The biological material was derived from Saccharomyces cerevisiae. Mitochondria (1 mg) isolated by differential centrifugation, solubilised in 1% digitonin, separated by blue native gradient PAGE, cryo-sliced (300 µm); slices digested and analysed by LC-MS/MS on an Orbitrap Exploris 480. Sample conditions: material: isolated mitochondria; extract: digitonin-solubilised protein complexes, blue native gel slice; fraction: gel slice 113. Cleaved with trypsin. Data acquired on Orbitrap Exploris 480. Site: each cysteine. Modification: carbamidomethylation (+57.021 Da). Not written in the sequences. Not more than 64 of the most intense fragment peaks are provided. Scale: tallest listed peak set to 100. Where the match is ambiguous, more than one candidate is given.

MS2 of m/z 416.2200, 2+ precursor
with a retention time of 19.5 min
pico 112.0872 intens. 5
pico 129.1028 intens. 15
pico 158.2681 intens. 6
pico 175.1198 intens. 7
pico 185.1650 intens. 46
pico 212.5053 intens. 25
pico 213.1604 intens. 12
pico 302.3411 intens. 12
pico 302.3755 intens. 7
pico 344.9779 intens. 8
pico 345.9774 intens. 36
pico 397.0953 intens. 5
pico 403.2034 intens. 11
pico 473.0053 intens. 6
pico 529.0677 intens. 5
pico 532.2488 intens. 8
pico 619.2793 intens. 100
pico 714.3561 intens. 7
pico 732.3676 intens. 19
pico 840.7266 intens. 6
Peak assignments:
imm R-NH3 112.0872
y1 175.1198
a2 185.1650
b2 213.1604
y3 403.2034
y4 532.2488
y5 619.2793
y6-H2O 714.3561
y6 732.3676
Hits:
#1 VLSENNR [99%]
Calculated monoisotopic mass: 830.4246 Da
Mass error: +1.0 ppm
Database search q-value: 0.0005
Protein's organism: Saccharomyces cerevisiae
Measured neutral mass: 830.425 Da